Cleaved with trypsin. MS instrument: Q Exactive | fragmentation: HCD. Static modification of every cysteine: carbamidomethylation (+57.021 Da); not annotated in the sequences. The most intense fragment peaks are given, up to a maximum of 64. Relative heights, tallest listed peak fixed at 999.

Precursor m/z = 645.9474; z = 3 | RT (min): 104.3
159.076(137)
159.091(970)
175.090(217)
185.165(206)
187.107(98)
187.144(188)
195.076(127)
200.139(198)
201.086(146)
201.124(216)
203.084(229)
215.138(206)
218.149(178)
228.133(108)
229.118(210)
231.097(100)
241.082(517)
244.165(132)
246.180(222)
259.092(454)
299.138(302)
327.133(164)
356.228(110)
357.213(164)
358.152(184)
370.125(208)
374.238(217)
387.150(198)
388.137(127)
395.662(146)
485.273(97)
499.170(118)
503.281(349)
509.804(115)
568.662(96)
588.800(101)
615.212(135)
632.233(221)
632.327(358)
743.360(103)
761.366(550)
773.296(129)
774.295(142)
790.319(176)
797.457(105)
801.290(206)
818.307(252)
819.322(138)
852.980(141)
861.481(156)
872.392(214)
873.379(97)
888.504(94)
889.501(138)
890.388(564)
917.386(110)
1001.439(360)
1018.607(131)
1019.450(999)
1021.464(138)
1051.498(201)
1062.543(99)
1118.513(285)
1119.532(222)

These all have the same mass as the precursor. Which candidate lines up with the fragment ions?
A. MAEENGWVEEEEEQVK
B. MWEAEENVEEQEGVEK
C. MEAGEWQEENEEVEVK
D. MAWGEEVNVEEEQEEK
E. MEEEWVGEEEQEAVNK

MAEENGWVEEEEEQVK, listed as A. Matched b and y ions per candidate: 11 for A, 0 for B, 1 for C, 3 for D and 0 for E.

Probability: 0.99
Peaks accounted for:
246.180 → y(2)
374.238 → y(3)
503.281 → y(4)
632.327 → y(5)
761.366 → y(6)
1019.450 → y(8)
1118.513 → y(9)
203.084 → b(2)
632.233 → b(6)
818.307 → b(7)
917.386 → b(8)
356.228 → y(3)-H2O
357.213 → y(3)-NH3
485.273 → y(4)-H2O
743.360 → y(6)-H2O
872.392 → y(7)-H2O
873.379 → y(7)-NH3
1001.439 → y(8)-H2O
615.212 → b(6)-NH3
801.290 → b(7)-NH3
175.090 → a(2)
790.319 → a(7)
200.139 → QV-CO internal
201.086 → AE internal
201.124 → VE-CO internal
228.133 → QV internal
229.118 → VE internal
231.097 → EE-CO internal
241.082 → EE-H2O internal
259.092 → EE internal
358.152 → NGW internal
370.125 → EEE-H2O internal
387.150 → EEQ internal
388.137 → EEE internal
159.091 → W immonium